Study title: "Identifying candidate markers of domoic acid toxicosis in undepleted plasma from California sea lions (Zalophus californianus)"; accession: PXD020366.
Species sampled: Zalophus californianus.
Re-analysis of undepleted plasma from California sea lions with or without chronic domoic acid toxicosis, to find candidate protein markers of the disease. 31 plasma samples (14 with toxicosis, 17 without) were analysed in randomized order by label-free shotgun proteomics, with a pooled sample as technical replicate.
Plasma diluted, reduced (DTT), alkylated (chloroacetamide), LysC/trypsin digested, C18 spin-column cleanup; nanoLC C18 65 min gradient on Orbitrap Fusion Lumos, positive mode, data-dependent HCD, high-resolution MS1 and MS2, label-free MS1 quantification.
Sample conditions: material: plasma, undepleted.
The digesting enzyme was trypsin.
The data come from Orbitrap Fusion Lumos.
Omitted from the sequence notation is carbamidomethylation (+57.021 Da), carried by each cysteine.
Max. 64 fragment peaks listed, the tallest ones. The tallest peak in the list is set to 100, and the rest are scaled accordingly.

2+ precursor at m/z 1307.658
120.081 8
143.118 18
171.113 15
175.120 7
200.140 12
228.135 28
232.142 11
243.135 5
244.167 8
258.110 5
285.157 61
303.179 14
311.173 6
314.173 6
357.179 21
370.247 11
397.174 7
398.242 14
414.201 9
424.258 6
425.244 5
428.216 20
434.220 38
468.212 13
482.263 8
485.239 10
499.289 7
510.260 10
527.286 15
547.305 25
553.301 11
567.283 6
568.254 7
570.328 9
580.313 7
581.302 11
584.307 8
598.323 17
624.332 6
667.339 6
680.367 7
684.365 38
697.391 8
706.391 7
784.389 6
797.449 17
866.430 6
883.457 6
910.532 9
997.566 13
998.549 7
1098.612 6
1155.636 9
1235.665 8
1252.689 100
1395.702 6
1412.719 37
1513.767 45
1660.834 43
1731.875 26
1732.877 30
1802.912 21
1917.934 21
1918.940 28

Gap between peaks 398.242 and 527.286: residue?
The distance between the peaks is 129.044, which fits the residue mass of glutamate (E), 129.043.

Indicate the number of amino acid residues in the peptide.
The peptide is 25 residues long.

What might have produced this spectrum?
GINLEAVDAAFTCPGTSLLHIMAGR - 99%

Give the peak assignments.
{"120.081": "Imm-F", "143.118": "a2", "171.113": "b2", "175.120": "y1", "200.140": "internal IN-CO", "228.135": "internal IN", "232.142": "y2", "243.135": "internal LE", "258.110": "internal DAA", "285.157": "b3", "303.179": "y3", "314.173": "internal LEA", "357.179": "internal NLE", "370.247": "a4", "398.242": "b4", "428.216": "internal NLEA", "434.220": "y4", "499.289": "a5", "510.260": "b5-NH3", "527.286": "b5", "547.305": "y5", "570.328": "a6", "580.313": "b6-H2O", "598.323": "b6", "667.339": "y6-NH3", "680.367": "b7-NH3", "684.365": "y6", "697.391": "b7", "797.449": "y7", "883.457": "b9", "910.532": "y8", "997.566": "y9", "1098.612": "y10", "1155.636": "y11", "1235.665": "y12-NH3", "1252.689": "y12", "1395.702": "y13-NH3", "1412.719": "y13", "1513.767": "y14", "1660.834": "y15", "1731.875": "y16", "1732.877": "y16 isotope", "1802.912": "y17", "1917.934": "y18", "1918.940": "y18 isotope"}

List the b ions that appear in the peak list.
b2, b3, b4, b5, b6, b7 and b9.

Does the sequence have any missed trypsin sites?
It has none.

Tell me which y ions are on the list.
y1, y2, y3, y4, y5, y6, y7, y8, y9, y10, y11, y12, y13, y14, y15, y16, y17 and y18.

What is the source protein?
Hemopexin (HPX, A0A6J2C3G1), residues 355 to 379.